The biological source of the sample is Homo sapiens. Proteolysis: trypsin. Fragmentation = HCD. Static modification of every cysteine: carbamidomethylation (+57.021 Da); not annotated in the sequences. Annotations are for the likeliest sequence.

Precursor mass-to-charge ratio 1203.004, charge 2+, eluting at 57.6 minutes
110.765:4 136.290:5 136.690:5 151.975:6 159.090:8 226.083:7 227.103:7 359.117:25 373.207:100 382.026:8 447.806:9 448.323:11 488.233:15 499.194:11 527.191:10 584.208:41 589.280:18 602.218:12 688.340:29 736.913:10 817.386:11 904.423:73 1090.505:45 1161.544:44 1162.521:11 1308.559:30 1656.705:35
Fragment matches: 159.090 immonium W | 226.083 b2-H2O | 227.103 internal-PE | 359.117 b3 | 373.207 y3 | 488.233 y4 | 527.191 b4-H2O | 584.208 b5-H2O | 589.280 y5 | 602.218 b5 | 688.340 y6 | 817.386 y7 | 904.423 y8 | 1090.505 y9 | 1161.544 y10 | 1308.559 y11 | 1656.705 y14
Putative peptide: ENDWGFSNFM[Oxidation]AWSEVTDPEK
How sure: 0.99
Modified residues: oxidation on M10
Chemical formula: C107H145N25O37S
Share of listed intensity explained: 86%
Taxon: Homo sapiens
Observed mass: 2403.993 Da